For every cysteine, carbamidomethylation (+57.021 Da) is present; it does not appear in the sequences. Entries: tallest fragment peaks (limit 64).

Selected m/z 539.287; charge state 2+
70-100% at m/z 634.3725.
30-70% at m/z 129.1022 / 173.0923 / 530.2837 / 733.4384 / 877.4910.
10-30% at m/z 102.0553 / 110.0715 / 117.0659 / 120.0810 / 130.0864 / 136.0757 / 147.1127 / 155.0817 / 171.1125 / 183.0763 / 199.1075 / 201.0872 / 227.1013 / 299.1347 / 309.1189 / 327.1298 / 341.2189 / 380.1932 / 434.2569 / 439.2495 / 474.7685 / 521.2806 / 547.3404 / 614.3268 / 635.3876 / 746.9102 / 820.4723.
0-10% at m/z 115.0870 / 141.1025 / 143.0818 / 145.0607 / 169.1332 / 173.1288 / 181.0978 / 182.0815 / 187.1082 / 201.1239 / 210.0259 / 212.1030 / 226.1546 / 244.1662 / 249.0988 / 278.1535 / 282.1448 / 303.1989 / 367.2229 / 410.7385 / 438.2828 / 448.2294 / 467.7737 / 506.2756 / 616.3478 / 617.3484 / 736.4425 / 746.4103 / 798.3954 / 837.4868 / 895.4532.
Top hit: EAGSVSLRMK
P(correct): 99%
Modifications: none | Molecular formula: C44H80N14O15S | Calculated mass: 1076.5648 Da | Share of listed intensity explained: 59% | Backbone bonds with an ion: 9 of 9 | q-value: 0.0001 | From protein: Spectrin alpha chain, non-erythrocytic 1 (SPTAN1, Q13813) | Organism: Homo sapiens | Order not shown by the fragments: none
Peak assignments:
147.1127	y1
278.1535	y2
434.2569	y3
547.3404	y4
634.3725	y5
733.4384	y6
367.2229	y6++
820.4723	y7
410.7385	y7++
877.4910	y8
439.2495	y8++
474.7685	y9++
201.0872	b2
129.1022	y1-H2O
130.0864	y1-NH3
617.3484	y5-NH3
183.0763	b2-H2O
327.1298	b4-H2O
102.0553	a1
173.0923	a2
530.2837	precursor-H2O++
117.0659	internal GS-CO
145.0607	internal GS
173.1288	internal SL-CO
187.1082	internal SV
201.1239	internal SL

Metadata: The sample derives from Homo sapiens. Experimental condition: material: brain; extract: sarkosyl-insoluble fraction; method: label-free LC-MS/MS, Q Exactive Plus. The digest was prepared with trypsin. Peptides were fragmented with HCD.